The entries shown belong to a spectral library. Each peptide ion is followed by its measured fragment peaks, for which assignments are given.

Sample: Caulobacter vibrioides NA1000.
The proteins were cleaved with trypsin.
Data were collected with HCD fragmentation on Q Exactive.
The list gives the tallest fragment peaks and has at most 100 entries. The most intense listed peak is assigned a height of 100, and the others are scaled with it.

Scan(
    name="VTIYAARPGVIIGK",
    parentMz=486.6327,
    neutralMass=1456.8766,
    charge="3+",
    productMz=np.array([101.071, 102.055, 104.053, 110.071, 111.117, 112.050, 112.087, 115.050, 120.081, 128.107, 129.065, 129.102, 130.065, 130.086, 136.062, 136.075, 138.091, 143.118, 147.112, 155.081, 155.117, 157.060, 158.092, 159.091, 169.134, 170.117, 173.128, 175.119, 183.112, 185.055, 185.164, 186.123, 187.107, 187.143, 197.128, 199.180, 201.123, 202.082, 204.134, 207.113, 215.138, 227.175, 229.117, 235.107, 242.047, 244.165, 246.155, 249.158, 256.128, 260.057, 276.166, 277.154, 296.195, 317.217, 382.161, 386.535, 410.215, 418.221, 430.299, 439.675, 452.901, 455.794, 462.249, 488.259, 491.311, 513.206, 536.269, 568.728, 571.786, 572.844, 577.727, 579.300, 581.318, 615.309, 627.256, 627.767, 629.387, 631.317, 643.328, 665.409, 672.343, 679.908, 683.448, 710.358, 711.450, 715.381, 800.469, 828.475, 910.573, 913.561, 941.557, 981.625, 982.614, 998.578, 1011.425, 1011.642, 1026.647, 1042.591, 1055.647, 1144.679]),
    rel_int=np.array([14, 19, 9, 15, 7, 5, 8, 9, 70, 42, 23, 79, 5, 36, 17, 75, 9, 17, 56, 18, 9, 10, 9, 26, 7, 14, 98, 32, 24, 8, 8, 24, 14, 63, 8, 28, 66, 29, 100, 10, 17, 8, 5, 5, 9, 18, 8, 19, 20, 28, 8, 4, 17, 33, 26, 23, 12, 12, 10, 7, 23, 10, 4, 56, 36, 27, 10, 4, 8, 88, 22, 43, 5, 32, 14, 11, 58, 13, 24, 8, 4, 26, 4, 8, 8, 9, 9, 29, 4, 12, 32, 18, 9, 4, 7, 7, 7, 9, 4, 18]),
    ion=["", "", "", "", "", "", "R-17 immonium", "", "", "", "", "y1-18", "", "y1-17", "", "Y immonium", "", "", "y1", "", "", "", "", "", "", "", "a2", "", "b2-18", "", "", "y2-18", "y2-17", "", "", "", "b2", "", "y2", "", "", "", "", "", "", "", "", "", "", "", "", "", "b3-18", "y3", "", "", "", "", "y4", "", "", "y9^2+", "", "", "y10^2+", "", "", "", "", "y11^2+", "", "", "", "", "", "", "y12^2+", "", "", "", "", "y13^2+", "y7", "", "", "", "", "", "y9", "", "", "y10", "", "", "", "", "", "", "", "y11"]
)
P(correct): 99%

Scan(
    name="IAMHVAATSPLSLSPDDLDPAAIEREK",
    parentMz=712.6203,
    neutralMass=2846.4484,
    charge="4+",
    productMz=np.array([198.124, 201.123, 211.144, 213.086, 226.118, 228.097, 280.165, 288.155, 298.175, 328.113, 340.197, 357.174, 367.195, 413.204, 415.143, 423.716, 432.257, 432.722, 436.229, 441.198, 453.226, 457.258, 458.253, 480.711, 481.253, 490.247, 496.233, 504.747, 507.267, 516.234, 528.230, 530.247, 540.264, 551.769, 552.297, 556.224, 561.297, 565.767, 571.315, 581.305, 590.316, 623.333, 628.342, 628.829, 632.355, 636.308, 643.253, 656.343, 664.317, 665.312, 674.388, 686.340, 694.366, 721.845, 726.357, 730.413, 730.917, 734.866, 745.418, 769.378, 777.413, 778.383, 783.376, 785.401, 787.373, 795.420, 816.453, 834.924, 836.350, 836.871, 846.425, 864.438, 869.437, 872.427, 878.441, 882.450, 893.421, 894.412, 911.437, 913.508, 916.507, 921.418, 934.980, 935.492, 944.448, 983.505, 1008.488, 1011.374, 1028.537, 1031.456, 1059.480, 1079.533, 1092.588, 1102.527, 1130.525, 1141.627, 1161.607, 1179.612, 1256.640, 1468.738]),
    rel_int=np.array([4, 8, 5, 5, 21, 9, 18, 4, 11, 14, 5, 5, 4, 5, 5, 8, 6, 10, 14, 5, 8, 21, 4, 5, 9, 20, 12, 56, 23, 5, 5, 5, 5, 5, 14, 38, 10, 6, 6, 10, 5, 11, 5, 8, 11, 21, 15, 6, 5, 9, 9, 8, 13, 5, 5, 4, 6, 75, 13, 5, 8, 50, 53, 9, 13, 13, 5, 10, 8, 4, 23, 34, 6, 9, 26, 24, 4, 9, 18, 100, 4, 5, 6, 8, 6, 5, 48, 5, 15, 8, 8, 5, 5, 4, 29, 6, 11, 4, 5, 6]),
    ion=["", "LS internal", "PL internal", "PD internal", "", "", "SPL-18 internal", "SLS internal", "SPL internal", "PDD internal", "", "ATSP internal", "", "LSPD internal", "SPDD internal", "", "y3", "b9-18^2+", "", "PDDL internal", "b4", "y8^2+", "", "", "b10-18^2+", "b10^2+", "", "", "", "", "", "", "", "", "b5", "PDDLD internal", "y4", "", "y10^2+", "b12-18^2+", "b12^2+", "b6", "", "y11^2+", "", "", "", "", "", "", "y5", "y12^2+", "b7", "", "y13-17^2+", "", "", "y13^2+", "y6", "y14-18^2+", "b8-18", "y14^2+", "", "", "", "b8", "y7", "y15^2+", "", "", "", "b9-18", "y16-18^2+", "", "y16^2+", "b9", "", "", "", "y8", "", "", "y17^2+", "", "", "y18^2+", "", "", "y9", "", "", "", "b11", "", "", "y10", "b12-18", "b12", "y11", "y13"]
)
P(correct): 99%

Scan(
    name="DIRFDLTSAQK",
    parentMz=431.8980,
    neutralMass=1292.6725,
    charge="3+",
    productMz=np.array([92.167, 98.978, 98.984, 101.071, 102.055, 110.071, 111.117, 112.087, 115.087, 116.071, 120.081, 129.102, 130.065, 130.086, 131.081, 133.086, 136.061, 136.075, 141.066, 147.112, 149.023, 156.102, 157.133, 159.058, 159.076, 159.092, 161.092, 170.059, 171.076, 175.119, 176.104, 177.112, 183.076, 185.128, 189.087, 200.102, 201.123, 201.141, 208.953, 210.950, 217.123, 226.118, 229.118, 233.164, 239.150, 240.134, 242.113, 253.166, 257.160, 258.144, 261.160, 267.647, 273.075, 275.171, 276.167, 277.149, 287.133, 288.202, 317.104, 320.918, 322.915, 324.161, 344.977, 346.207, 361.025, 366.703, 367.207, 385.218, 388.181, 394.001, 402.175, 410.024, 412.013, 412.848, 413.074, 415.036, 419.201, 421.954, 422.217, 425.893, 426.565, 428.035, 481.240, 501.312, 504.290, 516.276, 532.286, 533.789, 534.288, 549.313, 575.324, 603.310, 645.370, 647.311, 679.374, 750.372, 760.397, 1001.496, 1011.441, 1011.979]),
    rel_int=np.array([5, 2, 100, 18, 8, 5, 20, 3, 2, 2, 43, 37, 3, 14, 6, 7, 22, 6, 2, 20, 2, 2, 19, 2, 6, 2, 3, 2, 2, 8, 2, 2, 2, 6, 7, 5, 52, 2, 42, 34, 3, 2, 6, 8, 2, 7, 5, 3, 12, 21, 2, 2, 2, 11, 6, 3, 2, 2, 2, 13, 3, 3, 2, 19, 8, 2, 5, 9, 2, 3, 2, 5, 8, 5, 2, 2, 17, 2, 4, 3, 2, 6, 2, 6, 2, 2, 27, 7, 38, 2, 2, 11, 2, 84, 12, 6, 22, 2, 2, 3]),
    ion=["", "", "", "Q immonium", "", "", "", "R-17 immonium", "", "", "F immonium", "y1-18", "", "y1-17", "", "", "", "", "", "y1", "", "", "", "", "", "", "", "", "", "", "", "", "", "", "", "", "a2", "", "", "", "y4^2+", "", "b2", "", "", "", "", "", "y2-18", "y2-17", "", "y5^2+", "", "y2", "", "", "SAQ internal", "", "", "", "", "b5^2+", "", "y3", "", "", "b3-18", "b3", "TSAQ internal", "", "", "", "", "", "", "", "RFD internal", "", "b7-18^2+", "p-18^3+", "", "", "", "", "a4", "y5-18", "b4", "", "y5", "", "", "", "", "b5", "", "", "b6", "b9-18", "", ""]
)
P(correct): 99%

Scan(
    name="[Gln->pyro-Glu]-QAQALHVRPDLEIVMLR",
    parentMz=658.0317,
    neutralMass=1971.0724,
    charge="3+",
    productMz=np.array([136.062, 136.076, 143.118, 152.057, 153.070, 155.081, 157.134, 165.076, 170.496, 171.150, 175.119, 180.652, 183.077, 185.164, 201.123, 217.134, 229.119, 257.070, 281.882, 306.092, 311.134, 312.049, 330.059, 382.171, 416.174, 419.243, 428.035, 444.750, 457.183, 463.184, 480.767, 490.192, 493.282, 518.310, 526.214, 530.968, 531.308, 534.963, 543.810, 549.959, 550.288, 554.987, 591.668, 592.000, 605.319, 621.354, 631.390, 632.308, 652.358, 653.017, 659.679, 670.891, 671.880, 687.896, 688.387, 718.393, 727.885, 728.383, 731.393, 739.418, 742.404, 745.403, 795.962, 801.947, 831.480, 831.979, 851.486, 873.521, 874.524, 931.380, 1009.747, 1009.982, 1030.431, 1085.577]),
    rel_int=np.array([22, 6, 2, 13, 2, 3, 3, 3, 2, 3, 13, 2, 4, 3, 4, 4, 5, 3, 3, 3, 66, 7, 4, 41, 5, 4, 4, 4, 3, 3, 6, 6, 20, 13, 3, 4, 6, 4, 4, 4, 7, 5, 7, 12, 5, 27, 13, 15, 15, 5, 16, 33, 19, 4, 6, 6, 6, 7, 4, 100, 7, 14, 36, 24, 21, 25, 15, 7, 11, 25, 9, 6, 4, 10]),
    ion=["", "", "", "", "", "a2", "", "", "", "", "y1", "", "b2", "", "DL-28 internal", "", "DL internal", "", "", "", "b3", "", "", "b4", "", "y3", "", "", "", "", "", "", "", "y4", "", "", "", "", "", "", "b10^2+", "", "", "", "", "y10^2+", "y5", "b6", "p-17^3+", "", "", "y11^2+", "", "", "", "", "b13^2+", "b13^2+ isotope", "b7", "y12^2+", "", "", "y13^2+", "", "y14^2+", "y14^2+ isotope", "", "y7", "", "", "", "", "", ""]
)
P(correct): 99%